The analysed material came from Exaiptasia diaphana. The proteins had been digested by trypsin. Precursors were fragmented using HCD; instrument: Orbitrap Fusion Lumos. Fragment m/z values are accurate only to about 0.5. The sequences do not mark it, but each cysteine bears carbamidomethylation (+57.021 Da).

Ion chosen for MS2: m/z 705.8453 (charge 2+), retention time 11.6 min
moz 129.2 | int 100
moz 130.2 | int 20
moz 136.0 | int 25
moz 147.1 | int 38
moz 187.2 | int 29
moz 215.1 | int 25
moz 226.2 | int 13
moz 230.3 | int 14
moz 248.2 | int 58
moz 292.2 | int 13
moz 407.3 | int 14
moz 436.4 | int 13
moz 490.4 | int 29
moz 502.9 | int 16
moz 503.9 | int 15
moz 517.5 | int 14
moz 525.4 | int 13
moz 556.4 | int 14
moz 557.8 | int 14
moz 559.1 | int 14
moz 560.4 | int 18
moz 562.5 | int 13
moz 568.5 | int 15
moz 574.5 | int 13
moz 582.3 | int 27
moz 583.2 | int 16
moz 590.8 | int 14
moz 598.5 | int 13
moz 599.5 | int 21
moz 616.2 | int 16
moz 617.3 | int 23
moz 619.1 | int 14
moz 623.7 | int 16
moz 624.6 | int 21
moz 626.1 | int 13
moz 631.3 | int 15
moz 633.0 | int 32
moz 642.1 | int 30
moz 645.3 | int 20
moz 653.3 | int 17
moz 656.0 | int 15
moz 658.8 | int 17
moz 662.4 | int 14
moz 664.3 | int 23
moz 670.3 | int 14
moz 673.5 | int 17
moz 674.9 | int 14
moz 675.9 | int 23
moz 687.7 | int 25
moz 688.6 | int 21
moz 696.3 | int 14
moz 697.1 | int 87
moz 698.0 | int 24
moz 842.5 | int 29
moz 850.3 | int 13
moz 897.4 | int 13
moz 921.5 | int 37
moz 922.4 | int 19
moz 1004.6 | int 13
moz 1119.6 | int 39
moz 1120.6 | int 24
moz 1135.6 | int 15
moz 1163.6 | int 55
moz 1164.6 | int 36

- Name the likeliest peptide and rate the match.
  YKDEGRGDLETK
Probability: 99%

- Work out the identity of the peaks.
  129.2 (y1-H2O), 697.1 (prec-H2O^2), 248.2 (y2), 1163.6 (b10), 1119.6 (y10), 147.1 (y1), 921.5 (b8), 1164.6 (b10 13C), 633.0 (b11^2), 490.4 (y4), 1120.6 (y10 13C), 624.6 (y11^2), 922.4 (b8 13C), 560.4 (y10^2), 502.9 (y9^2), 1135.6 (a10), 407.3 (b3), 662.4 (y6), 292.2 (b2), 1004.6 (y9)

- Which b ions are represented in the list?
  b2, b3, b8, b10 and b11.

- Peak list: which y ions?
  y1, y2, y4, y6, y9, y10 and y11.

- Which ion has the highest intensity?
  That peak, m/z 129.2, is y1-H2O: the last residue (K), charge 1+ after loss of water.